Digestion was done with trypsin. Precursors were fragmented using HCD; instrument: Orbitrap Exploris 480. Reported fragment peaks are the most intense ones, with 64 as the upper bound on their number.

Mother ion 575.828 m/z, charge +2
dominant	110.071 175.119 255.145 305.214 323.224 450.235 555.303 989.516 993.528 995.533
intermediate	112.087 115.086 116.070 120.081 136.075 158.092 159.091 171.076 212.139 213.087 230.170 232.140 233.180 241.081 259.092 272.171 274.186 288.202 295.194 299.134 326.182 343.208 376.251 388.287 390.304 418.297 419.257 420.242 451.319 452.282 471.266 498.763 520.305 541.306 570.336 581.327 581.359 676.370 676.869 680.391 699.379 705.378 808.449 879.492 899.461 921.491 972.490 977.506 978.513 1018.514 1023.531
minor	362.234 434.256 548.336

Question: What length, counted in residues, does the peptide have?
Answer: It has 7 residues.

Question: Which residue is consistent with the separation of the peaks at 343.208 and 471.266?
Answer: Here the gap is 128.058, a match for glutamine (Q) with its residue mass of 128.059.

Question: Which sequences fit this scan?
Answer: [TMTpro]-FEVQAPR
Certainty: 0.99
Not ruled out: none found

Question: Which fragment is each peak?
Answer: 175.119 y1, 272.171 y2, 343.208 y3, 471.266 y4, 570.336 y5, 699.379 y6, 452.282 b1, 581.327 b2, 680.391 b3, 808.449 b4, 879.492 b5, 158.092 y1-NH3, 255.145 y2-NH3, 326.182 y3-NH3, 112.087 imm. R-NH3, 120.081 imm. F, 305.214 intact tag

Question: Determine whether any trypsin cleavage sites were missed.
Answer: Missed cleavages: none.

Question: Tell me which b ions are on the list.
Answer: b1, b2, b3, b4 and b5.

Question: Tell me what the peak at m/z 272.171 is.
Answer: m/z 272.171: y2, the last 2 residues (PR), charge 1+.

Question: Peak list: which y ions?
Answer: y1, y2, y3, y4, y5 and y6.